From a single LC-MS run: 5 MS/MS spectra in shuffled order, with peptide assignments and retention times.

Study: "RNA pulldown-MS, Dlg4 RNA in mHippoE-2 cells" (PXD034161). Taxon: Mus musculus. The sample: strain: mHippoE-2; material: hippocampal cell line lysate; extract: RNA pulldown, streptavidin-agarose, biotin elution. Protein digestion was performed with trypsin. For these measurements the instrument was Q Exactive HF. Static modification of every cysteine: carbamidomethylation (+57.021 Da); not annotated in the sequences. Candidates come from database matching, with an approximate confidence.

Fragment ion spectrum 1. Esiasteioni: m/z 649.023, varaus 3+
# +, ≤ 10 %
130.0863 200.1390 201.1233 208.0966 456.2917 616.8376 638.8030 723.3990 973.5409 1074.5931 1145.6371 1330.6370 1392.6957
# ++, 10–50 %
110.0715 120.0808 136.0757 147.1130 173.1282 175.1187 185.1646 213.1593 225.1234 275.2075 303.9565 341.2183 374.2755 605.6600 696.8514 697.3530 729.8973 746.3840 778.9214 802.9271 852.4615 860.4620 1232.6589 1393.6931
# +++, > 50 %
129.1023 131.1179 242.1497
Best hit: LQVIVCSATLHSFDVKK (prob. 99%)
Matched peaks:
- b2, 242.1497
- y1-H2O, 129.1023
- y13 2+, 746.3840
- y15 2+, 852.4615
- int(VI-CO), 185.1646
- int(VI), 213.1593
- b3, 341.2183
- y14 2+, 802.9271
- b2-NH3, 225.1234
- y12 2+ M+1, 697.3530
- y12 2+, 696.8514
- y1, 147.1130
- y3, 374.2755
- H immonium, 110.0715
- F immonium, 120.0808
- y2, 275.2075
- y11, 1232.6589
- y7, 860.4620
- y1-NH3, 130.0863
- y6, 723.3990
- y9, 1074.5931
- y12, 1392.6957
- y8, 973.5409
- y11 2+, 616.8376
- y10, 1145.6371
Retention time: 65.6 min

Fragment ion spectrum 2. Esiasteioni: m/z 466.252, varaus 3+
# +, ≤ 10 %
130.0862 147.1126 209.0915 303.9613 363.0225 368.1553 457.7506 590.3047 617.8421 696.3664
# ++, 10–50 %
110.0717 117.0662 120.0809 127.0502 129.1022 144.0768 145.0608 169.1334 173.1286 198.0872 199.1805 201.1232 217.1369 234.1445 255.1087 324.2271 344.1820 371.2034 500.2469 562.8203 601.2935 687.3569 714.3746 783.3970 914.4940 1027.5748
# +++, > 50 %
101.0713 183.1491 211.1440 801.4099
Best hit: GSQPLISLTEHSK (prob. 99%)
Matched peaks:
- Q immonium, 101.0713
- int(PL-CO), 183.1491
- y7, 801.4099
- int(PL), 211.1440
- y8, 914.4940
- y5, 601.2935
- b2-H2O, 127.0502
- y3, 371.2034
- int(LTE), 344.1820
- a2, 117.0662
- y10 2+, 562.8203
- b2, 145.0608
- y6, 714.3746
- int(IS-CO), 173.1286
- int(IS), 201.1232
- H immonium, 110.0717
- y2, 234.1445
- int(PLI), 324.2271
- y4, 500.2469
- b3-H2O, 255.1087
- y9, 1027.5748
- y1-H2O, 129.1022
- y7-H2O, 783.3970
- y8 2+, 457.7506
- y11-H2O 2+, 617.8421
- y6-H2O, 696.3664
- int(TEH), 368.1553
- y1, 147.1126
- y1-NH3, 130.0862
Retention time: 52.4 min

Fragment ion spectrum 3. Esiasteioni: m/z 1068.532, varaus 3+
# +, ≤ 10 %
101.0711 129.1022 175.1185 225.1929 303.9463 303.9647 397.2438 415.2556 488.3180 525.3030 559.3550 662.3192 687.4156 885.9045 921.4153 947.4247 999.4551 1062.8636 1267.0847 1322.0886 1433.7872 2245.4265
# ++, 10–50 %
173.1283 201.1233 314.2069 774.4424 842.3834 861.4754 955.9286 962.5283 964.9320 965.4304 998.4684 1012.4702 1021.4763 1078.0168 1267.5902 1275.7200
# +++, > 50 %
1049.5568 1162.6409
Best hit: SLLTQKPHCEETGSDSGTLLSTSSQASLLR (prob. 99%)
Matched peaks:
- y10, 1049.5568
- y11, 1162.6409
- y9, 962.5283
- b2, 201.1233
- b19 2+, 1021.4763
- b18-H2O 2+, 955.9286
- y12, 1275.7200
- a2, 173.1283
- y8, 861.4754
- y7, 774.4424
- b19-H2O 2+, 1012.4702
- b20 2+, 1078.0168
- b3, 314.2069
- b15 2+, 842.3834
- y24 2+ M+1, 1267.5902
- b18 2+, 964.9320
- y1, 175.1185
- y24 2+, 1267.0847
- y14, 1433.7872
- b11 2+, 662.3192
- y4, 488.3180
- p-NH3 3+, 1062.8636
- b4-H2O, 397.2438
- b4, 415.2556
- b5-H2O, 525.3030
- Q immonium, 101.0711
- b16 2+, 885.9045
- y6, 687.4156
- y5, 559.3550
Retention time: 65.2 min

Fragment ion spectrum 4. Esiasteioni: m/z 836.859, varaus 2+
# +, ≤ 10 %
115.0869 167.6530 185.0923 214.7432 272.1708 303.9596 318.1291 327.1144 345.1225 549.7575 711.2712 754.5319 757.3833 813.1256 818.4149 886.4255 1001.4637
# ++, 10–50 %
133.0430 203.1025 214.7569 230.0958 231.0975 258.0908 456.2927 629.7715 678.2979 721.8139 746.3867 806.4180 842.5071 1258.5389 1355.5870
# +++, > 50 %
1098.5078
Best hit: TESPCPDEADDALPR (prob. 99%)
Matched peaks:
- y10, 1098.5078
- int(PC), 258.0908
- y12 2+, 678.2979
- b2, 231.0975
- y12, 1355.5870
- y11 2+, 629.7715
- C(cam) immonium, 133.0430
- y13 2+, 721.8139
- y4, 456.2927
- a2, 203.1025
- int(PC-CO), 230.0958
- y11, 1258.5389
- y8, 886.4255
- y7, 757.3833
- y2, 272.1708
- int(SP), 185.0923
- b3, 318.1291
- y10 2+, 549.7575
- int(SPC-H2O), 327.1144
- int(SPC), 345.1225
Retention time: 46.5 min

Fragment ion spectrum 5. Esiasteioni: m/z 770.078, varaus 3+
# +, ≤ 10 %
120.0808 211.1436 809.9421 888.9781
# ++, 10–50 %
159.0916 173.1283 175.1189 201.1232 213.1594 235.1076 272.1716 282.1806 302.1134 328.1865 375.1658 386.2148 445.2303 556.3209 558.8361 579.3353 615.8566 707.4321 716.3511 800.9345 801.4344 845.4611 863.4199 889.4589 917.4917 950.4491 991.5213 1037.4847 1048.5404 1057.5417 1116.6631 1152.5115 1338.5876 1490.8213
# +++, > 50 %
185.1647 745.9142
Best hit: IVDFGSAQPYNPQALKPLGHR (prob. 99%)
Matched peaks:
- y13 2+, 745.9142
- a2, 185.1647
- y5, 579.3353
- y10, 1116.6631
- b3, 328.1865
- b2, 213.1594
- y14-NH3 2+, 801.4344
- y17 2+, 917.4917
- y13, 1490.8213
- y19 2+, 1048.5404
- y10 2+, 558.8361
- int(PYN), 375.1658
- y1, 175.1189
- y6, 707.4321
- y15 2+, 845.4611
- y11 2+, 615.8566
- y14 2+, 809.9421
- int(PL), 211.1436
- F immonium, 120.0808
- y16 2+, 888.9781
Looks chimeric with: VTWDSSFCAVNPR [z=2] - b2 201.1232, y2 272.1716, y3 386.2148, y5 556.3209, y6 716.3511, y7 863.4199, y8 950.4491, y9 1037.4847, y10 1152.5115, y11 1338.5876
Retention time: 64.4 min